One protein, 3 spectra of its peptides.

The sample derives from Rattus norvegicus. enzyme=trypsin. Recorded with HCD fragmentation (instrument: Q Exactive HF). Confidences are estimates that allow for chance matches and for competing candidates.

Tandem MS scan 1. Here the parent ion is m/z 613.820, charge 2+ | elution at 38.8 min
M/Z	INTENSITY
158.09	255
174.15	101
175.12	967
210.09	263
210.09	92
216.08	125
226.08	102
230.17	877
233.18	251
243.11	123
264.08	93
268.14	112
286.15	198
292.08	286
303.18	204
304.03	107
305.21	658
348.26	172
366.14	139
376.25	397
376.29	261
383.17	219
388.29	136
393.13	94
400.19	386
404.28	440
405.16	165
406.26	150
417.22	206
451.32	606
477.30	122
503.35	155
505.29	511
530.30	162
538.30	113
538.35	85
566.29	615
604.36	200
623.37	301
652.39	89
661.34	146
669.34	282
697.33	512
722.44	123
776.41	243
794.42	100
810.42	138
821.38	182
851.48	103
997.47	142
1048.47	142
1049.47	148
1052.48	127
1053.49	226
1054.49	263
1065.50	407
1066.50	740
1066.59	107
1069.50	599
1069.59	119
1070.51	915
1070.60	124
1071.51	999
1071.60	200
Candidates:
#1 [+304.2071]-TC[+57.0215]MLNQR [secure]
Labelled peaks:
ion	m/z
y1	175.12
tag ion	305.21
b2	566.29
b3	697.33
y3-NH3	400.19
a3	669.34
y1-NH3	158.09
y3	417.22
y2	303.18
y2-NH3	286.15
y6	821.38
int(C[+57.0215]ML)	405.16
y4	530.30
b1	406.26
y5	661.34
b4	810.42
a2	538.30

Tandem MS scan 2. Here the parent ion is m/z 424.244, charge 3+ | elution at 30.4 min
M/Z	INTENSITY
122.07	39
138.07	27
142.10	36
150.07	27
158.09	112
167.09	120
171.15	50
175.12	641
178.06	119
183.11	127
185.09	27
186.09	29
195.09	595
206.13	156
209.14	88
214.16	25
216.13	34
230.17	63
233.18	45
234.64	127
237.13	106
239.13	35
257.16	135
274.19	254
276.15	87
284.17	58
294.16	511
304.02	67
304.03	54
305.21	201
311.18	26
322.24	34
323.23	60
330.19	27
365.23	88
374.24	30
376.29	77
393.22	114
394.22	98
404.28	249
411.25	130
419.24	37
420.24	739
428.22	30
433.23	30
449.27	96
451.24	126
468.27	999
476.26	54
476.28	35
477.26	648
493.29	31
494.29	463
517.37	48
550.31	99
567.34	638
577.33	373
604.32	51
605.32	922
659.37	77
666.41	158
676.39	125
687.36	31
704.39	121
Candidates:
#1 [+304.2071]-N[+0.9840]GQVVGHVR [secure]
Labelled peaks:
ion	m/z
y4	468.27
b3	605.32
b1	420.24
b2	477.26
y1	175.12
y5	567.34
int(GH)	195.09
int(VGH)	294.16
a3	577.33
y2	274.19
tag ion	305.21
y6	666.41
y3 2+	206.13
y2-NH3	257.16
y3	411.25
y4 2+	234.64
y4-NH3	451.24
a4	676.39
b4	704.39
int(GH-CO)	167.09
int(VVGH)	393.22
y1-NH3	158.09
int(HV)	237.13
y5-NH3	550.31
y3-NH3	394.22
a2	449.27
int(HV-CO)	209.14
y5 2+	284.17
b4-NH3	687.36
int(GQ)	186.09

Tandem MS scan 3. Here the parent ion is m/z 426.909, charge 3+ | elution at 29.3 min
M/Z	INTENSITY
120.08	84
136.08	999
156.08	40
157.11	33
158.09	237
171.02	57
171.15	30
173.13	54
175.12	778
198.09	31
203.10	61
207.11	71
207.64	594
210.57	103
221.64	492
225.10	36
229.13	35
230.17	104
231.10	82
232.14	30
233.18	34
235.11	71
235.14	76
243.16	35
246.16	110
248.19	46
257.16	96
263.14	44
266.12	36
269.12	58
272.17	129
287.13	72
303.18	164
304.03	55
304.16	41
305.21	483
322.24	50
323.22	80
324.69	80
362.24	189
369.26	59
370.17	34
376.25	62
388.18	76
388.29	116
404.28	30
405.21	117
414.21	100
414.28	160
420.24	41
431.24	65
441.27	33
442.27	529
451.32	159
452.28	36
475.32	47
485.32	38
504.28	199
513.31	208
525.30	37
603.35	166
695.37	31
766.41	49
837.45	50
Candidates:
#1 [+304.2071]-HAYVVTER [secure]
Labelled peaks:
ion	m/z
immonium Y	136.08
y1	175.12
b1	442.27
b1 2+	221.64
tag ion	305.21
y1-NH3	158.09
b2	513.31
y4	504.28
y5	603.35
a1	414.28
y3	405.21
b2 2+	257.16
int(TE)	231.10
int(YV-CO)	235.14
y3-NH3	388.18
y2-NH3	287.13
int(AY)	235.11
int(AY-CO)	207.11
int(TE-CO)	203.10
y7	837.45
y6	766.41
int(YV)	263.14
y2	304.16
a2	485.32
y1-H2O	157.11

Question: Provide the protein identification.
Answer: Sarcosine dehydrogenase, mitochondrial (Sardh, Q64380).

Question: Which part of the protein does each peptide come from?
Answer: HAYVVTER (294-301), TCMLNQR (609-615), NGQVVGHVR (846-854).

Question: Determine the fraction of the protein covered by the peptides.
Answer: The coverage comes to 24 of 919 residues, or 3%.